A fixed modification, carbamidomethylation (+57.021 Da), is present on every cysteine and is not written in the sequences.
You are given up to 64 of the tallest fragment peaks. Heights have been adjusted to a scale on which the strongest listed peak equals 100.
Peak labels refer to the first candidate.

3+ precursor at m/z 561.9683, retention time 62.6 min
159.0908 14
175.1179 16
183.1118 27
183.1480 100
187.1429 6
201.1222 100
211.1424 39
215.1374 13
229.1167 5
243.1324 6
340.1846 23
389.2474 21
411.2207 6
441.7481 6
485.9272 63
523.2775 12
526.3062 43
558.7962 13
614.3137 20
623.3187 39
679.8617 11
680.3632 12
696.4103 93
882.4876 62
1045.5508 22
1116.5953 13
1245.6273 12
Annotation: immonium W at 159.09, y1 at 175.12, internal PL-CO at 183.15, internal TL-CO at 187.14, a2 at 201.12, internal PL at 211.14, internal TL at 215.14, b2 at 229.12, internal LE at 243.13, internal PLE at 340.18, y3 at 389.25, internal PLEA at 411.22, y7++ at 441.75, y12+++ at 485.93, y8++ at 523.28, y4 at 526.31, y9++ at 558.80, y10-H2O++ at 614.31, y10++ at 623.32, y11++ at 679.86, y11++ isotope at 680.36, y6 at 696.41, y7 at 882.49, y8 at 1045.55, y9 at 1116.60, y10 at 1245.63
First choice: EVPLEAYWGIHTLR [0.99]
Elemental formula: C79H118N20O21 | Calculated monoisotopic mass: 1682.8780 Da | Matched intensity: 97% | Cleavages seen: 10 of 13 | Stretches of unproven order: E1-V2, G9-I10, T12-L13

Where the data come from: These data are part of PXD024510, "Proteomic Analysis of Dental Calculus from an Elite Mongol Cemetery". Conditions of this sample: organism: Homo sapiens; material: dental calculus (archaeological); extract: SP3 protein extraction, trypsin digest. Digest: trypsin. Which instrument? Q Exactive.